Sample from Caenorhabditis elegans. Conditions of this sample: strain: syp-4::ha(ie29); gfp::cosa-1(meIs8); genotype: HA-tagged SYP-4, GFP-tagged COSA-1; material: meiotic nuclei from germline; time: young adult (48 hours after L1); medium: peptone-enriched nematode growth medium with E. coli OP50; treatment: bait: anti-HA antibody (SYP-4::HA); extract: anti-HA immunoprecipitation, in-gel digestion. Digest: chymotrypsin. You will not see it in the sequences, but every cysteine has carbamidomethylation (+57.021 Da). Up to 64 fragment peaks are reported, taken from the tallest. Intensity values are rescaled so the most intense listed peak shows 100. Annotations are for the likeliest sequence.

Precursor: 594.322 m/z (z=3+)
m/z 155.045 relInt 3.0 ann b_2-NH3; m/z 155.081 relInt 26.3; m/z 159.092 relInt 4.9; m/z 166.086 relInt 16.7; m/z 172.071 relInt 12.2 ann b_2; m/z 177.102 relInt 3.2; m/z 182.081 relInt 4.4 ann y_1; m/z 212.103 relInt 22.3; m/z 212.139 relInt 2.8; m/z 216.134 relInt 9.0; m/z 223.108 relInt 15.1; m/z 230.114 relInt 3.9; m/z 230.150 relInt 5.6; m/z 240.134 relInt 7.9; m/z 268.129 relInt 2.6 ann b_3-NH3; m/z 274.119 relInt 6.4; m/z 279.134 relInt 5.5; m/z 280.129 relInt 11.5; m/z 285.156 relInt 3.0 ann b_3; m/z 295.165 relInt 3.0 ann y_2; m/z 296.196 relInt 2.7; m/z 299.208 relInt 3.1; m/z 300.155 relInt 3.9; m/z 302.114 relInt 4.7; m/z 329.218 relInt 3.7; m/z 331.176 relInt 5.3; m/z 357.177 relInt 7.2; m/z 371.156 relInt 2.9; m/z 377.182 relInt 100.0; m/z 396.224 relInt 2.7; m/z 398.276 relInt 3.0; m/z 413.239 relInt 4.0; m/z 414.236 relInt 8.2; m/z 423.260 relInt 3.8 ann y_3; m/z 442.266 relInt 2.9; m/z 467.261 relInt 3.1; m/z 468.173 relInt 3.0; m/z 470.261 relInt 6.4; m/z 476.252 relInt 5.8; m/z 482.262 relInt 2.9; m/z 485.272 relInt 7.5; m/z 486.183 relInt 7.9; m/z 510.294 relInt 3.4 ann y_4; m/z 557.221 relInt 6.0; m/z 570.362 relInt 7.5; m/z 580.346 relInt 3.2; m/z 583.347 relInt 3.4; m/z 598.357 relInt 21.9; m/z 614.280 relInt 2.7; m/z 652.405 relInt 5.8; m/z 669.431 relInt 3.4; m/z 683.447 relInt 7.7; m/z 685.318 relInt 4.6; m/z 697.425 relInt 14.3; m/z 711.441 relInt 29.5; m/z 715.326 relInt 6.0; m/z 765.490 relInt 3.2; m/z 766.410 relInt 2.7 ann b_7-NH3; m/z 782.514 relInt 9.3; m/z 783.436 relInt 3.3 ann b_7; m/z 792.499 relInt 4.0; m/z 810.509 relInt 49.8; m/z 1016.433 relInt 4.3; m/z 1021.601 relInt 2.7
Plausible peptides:
- GNIQEKLVEM[+15.9949]ISKLY [0.90]
Theoretical neutral mass: 1779.9441 Da; Share of listed intensity explained: 7%; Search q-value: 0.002; From protein: Very long-chain specific acyl-CoA dehydrogenase, mitochondrial (acdh-12, Q19057); Organism: Caenorhabditis elegans; Observed mass: 1779.944 Da; Residues whose order the peaks leave open: G1-N2, Q4-L7, V8-I11